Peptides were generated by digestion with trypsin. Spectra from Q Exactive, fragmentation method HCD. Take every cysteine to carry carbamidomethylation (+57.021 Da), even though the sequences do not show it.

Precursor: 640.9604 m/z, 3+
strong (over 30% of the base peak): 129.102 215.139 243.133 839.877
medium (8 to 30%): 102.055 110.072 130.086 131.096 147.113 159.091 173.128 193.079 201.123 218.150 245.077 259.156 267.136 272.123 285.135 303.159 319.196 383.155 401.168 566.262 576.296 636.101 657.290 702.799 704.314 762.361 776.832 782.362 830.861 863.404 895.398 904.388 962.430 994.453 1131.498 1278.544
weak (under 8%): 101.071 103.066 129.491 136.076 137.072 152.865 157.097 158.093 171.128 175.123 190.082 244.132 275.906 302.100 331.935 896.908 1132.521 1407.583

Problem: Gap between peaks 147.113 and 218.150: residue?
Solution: A difference of 71.037 is observed; it matches alanine (A), residue mass 71.037.

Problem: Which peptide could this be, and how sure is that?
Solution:
#1 LEDGVEFHMTADEQTAK, 0.99

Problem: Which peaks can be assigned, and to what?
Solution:
ion	m/z
Q immonium	101.07
E immonium	102.06
H immonium	110.07
y1-H2O	129.10
y1-NH3	130.09
y1	147.11
int(GV)	157.10
y2-NH3	201.12
a2	215.14
y2	218.15
b2	243.13
int(ED)	245.08
int(DGV)	272.12
int(FH)	285.14
int(EDG)	302.10
y3	319.20
int(EDGV)	401.17
y10^2+	566.26
y5	576.30
y12^2+	704.31
y7	762.36
y14^2+	782.36
y15-H2O^2+	830.86
y15^2+	839.88
y8	863.40
y16-H2O^2+	895.40
y16^2+	904.39
y9	994.45
y10	1131.50

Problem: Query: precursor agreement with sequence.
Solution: The calculated m/z comes out at 640.9596, for an error of +1.2 ppm.

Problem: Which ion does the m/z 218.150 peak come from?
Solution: m/z 218.150 is due to y2, that is, the last 2 residues (AK), charge 1+.

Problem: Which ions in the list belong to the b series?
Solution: b2.